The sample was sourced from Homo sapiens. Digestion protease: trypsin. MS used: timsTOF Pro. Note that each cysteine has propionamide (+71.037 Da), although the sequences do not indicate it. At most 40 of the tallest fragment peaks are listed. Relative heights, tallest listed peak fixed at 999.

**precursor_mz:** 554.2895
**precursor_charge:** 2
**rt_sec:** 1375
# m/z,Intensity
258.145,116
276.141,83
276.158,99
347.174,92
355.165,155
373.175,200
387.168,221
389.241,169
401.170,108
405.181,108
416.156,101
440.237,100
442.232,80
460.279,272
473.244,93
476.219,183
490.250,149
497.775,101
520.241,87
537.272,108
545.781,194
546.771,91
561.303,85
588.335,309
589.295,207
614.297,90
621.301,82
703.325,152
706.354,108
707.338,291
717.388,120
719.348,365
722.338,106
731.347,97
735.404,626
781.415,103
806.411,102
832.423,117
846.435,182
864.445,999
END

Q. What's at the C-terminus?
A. That is lysine (K).

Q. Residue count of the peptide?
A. Residues: 9.

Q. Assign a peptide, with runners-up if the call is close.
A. DKEFQALEK, 99%

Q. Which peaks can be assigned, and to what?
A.
y7+	864.445
y6+	735.404
b6+	719.348
y5+	588.335
y4+	460.279
int EFQ-H2O	387.168
b3+	373.175
precursor-NH3++	545.781
y7-H2O+	846.435
y3+	389.241
b3-H2O+	355.165
y6-H2O+	717.388
b7+	832.423
y2-H2O+	258.145
int EFQ	405.181
y2+	276.158
int FQA	347.174
b4+	520.241
int QALE	442.232

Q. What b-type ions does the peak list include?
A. b3, b4, b6 and b7.